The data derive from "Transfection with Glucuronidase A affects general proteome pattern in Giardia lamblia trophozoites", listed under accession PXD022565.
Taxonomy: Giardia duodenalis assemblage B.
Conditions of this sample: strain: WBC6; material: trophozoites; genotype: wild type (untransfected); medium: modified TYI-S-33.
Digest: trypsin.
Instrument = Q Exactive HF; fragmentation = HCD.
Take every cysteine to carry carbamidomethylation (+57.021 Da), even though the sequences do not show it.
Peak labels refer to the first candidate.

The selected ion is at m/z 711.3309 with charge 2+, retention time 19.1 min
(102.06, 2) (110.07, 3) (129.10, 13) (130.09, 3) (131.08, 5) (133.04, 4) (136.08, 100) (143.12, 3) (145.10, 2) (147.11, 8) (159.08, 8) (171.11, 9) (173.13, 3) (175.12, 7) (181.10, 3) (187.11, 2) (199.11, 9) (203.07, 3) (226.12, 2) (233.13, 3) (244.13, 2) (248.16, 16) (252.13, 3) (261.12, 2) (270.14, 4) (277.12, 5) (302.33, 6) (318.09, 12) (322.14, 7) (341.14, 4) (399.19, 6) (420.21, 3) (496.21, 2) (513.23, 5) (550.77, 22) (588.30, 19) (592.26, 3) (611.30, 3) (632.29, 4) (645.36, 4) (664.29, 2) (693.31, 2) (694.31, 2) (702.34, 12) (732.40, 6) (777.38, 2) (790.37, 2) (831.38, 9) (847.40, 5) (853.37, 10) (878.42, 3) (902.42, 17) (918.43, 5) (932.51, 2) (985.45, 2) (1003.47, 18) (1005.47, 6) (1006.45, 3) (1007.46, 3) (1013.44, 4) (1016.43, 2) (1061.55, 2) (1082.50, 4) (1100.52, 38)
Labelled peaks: 102.06 (imm E); 129.10 (y1-H2O); 130.09 (y1-NH3); 131.08 (a2); 136.08 (imm Y); 147.11 (y1); 159.08 (b2); 171.11 (PT-CO internal); 181.10 (PT-H2O internal); 199.11 (PT internal); 226.12 (PAG internal); 233.13 (YP-CO internal); 248.16 (y2); 252.13 (PTA-H2O internal); 261.12 (YP internal); 270.14 (PTA internal); 322.14 (b3); 341.14 (ENP internal); 399.19 (PTAE internal); 420.21 (y4); 513.23 (PTAEN internal); 550.77 (y11 2+); 588.30 (y6); 632.29 (y12 2+); 702.34 (y7); 831.38 (y8); 902.42 (y9); 1003.47 (y10); 1082.50 (y11-H2O); 1100.52 (y11)
Possible identities:
1. SAYPTAENPAGDTK, 0.99
Theoretical neutral mass: 1420.6470 Da; Bonds covered: 10 of 13; Neutral mass: 1420.647 Da